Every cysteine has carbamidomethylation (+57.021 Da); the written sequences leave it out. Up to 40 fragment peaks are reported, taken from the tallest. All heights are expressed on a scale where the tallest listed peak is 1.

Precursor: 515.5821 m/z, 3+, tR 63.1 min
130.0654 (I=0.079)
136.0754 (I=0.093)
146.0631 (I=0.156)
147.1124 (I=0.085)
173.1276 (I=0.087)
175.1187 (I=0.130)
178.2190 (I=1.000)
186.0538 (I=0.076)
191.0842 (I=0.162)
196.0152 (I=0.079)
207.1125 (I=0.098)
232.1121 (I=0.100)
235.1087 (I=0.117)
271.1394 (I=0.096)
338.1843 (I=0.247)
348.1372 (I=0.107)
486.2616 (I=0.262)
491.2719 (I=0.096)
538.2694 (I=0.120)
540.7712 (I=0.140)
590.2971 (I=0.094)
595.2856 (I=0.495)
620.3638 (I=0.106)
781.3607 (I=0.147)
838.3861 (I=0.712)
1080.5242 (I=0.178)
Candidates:
1. MSFVK(gg)GWGAEYR (firm, 99%)
Mods: a diglycine remnant of ubiquitin on K5
Theoretical neutral mass: 1543.7242 Da
Share of listed intensity explained: 56%
Observed mass: 1543.724 Da
Peak annotations: y1+ 175.1187 | y2+ 338.1843 | y4+ 538.2694 | y5+ 595.2856 | y6+ 781.3607 | y7+ 838.3861 | y8+ 1080.5242 | y8++ 540.7712 | y9++ 590.2971 | b3-H2O+ 348.1372 | a2+ 191.0842 | internal SF-CO 207.1125 | internal SF 235.1087 | Y immonium 136.0754

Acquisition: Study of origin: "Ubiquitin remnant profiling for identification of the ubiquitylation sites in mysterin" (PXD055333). The sample originates from Homo sapiens. The sample: strain: HEK293T; material: cells; genotype: mysterin RING finger mutant (H4014N) overexpression; extract: K-ε-GG ubiquitin remnant peptide enrichment. Proteins were digested with trypsin. Fragment spectra were generated by HCD and measured on Orbitrap Fusion Lumos.